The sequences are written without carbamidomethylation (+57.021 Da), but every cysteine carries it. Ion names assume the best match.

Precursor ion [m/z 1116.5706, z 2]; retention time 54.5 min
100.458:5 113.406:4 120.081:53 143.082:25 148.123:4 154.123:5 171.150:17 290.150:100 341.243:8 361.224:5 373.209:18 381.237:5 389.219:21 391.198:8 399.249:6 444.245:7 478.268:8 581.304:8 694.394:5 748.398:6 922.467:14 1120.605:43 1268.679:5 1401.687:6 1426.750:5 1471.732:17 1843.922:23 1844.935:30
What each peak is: 373.21 (y3 +PEK), 444.25 (y4 +A), 581.30 (y5 +H), 694.39 (y6 +L), 1120.61 (y10), 1843.92 (y17), 922.47 (y17(2+)), 143.08 (b1 +(carb)-V), 290.15 (b2 +F), 389.22 (b3 +V), 361.22 (a3), 120.08 (immonium F), 1844.94 (y17+i)
Best candidate: (carb)-VFVPTGYSAFPSEILHAPEK [35%]

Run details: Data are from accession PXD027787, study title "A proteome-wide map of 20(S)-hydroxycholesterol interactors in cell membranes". Sample: Mus musculus. Conditions of this sample: strain: NIH3T3; material: cell lysate; extract: biotinylated 20(S)-hydroxycholesterol probe pulldown. Digestion was done with trypsin. Precursors were fragmented using HCD.